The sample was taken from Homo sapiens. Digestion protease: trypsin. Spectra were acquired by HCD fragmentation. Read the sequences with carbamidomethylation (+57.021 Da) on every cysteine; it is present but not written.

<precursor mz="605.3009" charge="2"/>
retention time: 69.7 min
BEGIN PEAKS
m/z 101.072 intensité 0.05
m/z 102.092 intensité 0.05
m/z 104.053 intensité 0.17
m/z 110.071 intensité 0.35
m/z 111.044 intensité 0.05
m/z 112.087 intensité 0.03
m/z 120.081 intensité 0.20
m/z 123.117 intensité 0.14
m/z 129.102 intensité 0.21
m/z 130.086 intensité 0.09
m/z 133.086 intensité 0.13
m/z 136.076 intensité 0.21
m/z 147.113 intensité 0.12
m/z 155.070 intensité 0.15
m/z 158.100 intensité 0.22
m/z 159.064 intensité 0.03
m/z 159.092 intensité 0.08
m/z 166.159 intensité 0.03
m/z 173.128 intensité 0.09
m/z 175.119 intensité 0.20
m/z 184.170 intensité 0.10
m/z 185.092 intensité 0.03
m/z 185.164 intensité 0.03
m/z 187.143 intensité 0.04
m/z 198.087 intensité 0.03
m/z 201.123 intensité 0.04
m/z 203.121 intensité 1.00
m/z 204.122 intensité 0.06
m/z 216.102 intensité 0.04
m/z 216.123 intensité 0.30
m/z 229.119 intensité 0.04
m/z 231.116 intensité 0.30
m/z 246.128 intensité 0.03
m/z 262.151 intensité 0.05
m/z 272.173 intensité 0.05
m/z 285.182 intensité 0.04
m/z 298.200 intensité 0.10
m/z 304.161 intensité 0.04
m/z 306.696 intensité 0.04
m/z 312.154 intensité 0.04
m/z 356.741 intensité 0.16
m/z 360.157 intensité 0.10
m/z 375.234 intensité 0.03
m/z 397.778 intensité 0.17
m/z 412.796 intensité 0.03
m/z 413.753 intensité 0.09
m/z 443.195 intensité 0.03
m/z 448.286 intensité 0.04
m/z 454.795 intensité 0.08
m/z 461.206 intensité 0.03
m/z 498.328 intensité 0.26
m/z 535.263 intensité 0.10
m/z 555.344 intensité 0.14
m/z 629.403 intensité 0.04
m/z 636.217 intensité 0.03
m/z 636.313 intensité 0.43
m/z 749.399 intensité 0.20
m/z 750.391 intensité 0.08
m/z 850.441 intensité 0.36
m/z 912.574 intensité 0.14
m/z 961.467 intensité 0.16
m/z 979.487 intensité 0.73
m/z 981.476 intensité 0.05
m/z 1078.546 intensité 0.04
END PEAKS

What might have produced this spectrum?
{"MVETITCLSR": 0.99}

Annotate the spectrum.
104.053,immonium M
112.087,immonium R-NH3
173.128,internal LS-CO
175.119,y1
201.123,internal LS
203.121,a2
204.122,a2 iso1
229.119,internal VE
231.116,b2
262.151,y2
360.157,b3
375.234,y3
443.195,b4-H2O
461.206,b4
535.263,y4
636.313,y5
749.399,y6
850.441,y7
961.467,y8-H2O
979.487,y8
1078.546,y9

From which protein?
Cilia- and flagella-associated protein 61 (CFAP61, Q8NHU2), residues 1096 to 1105.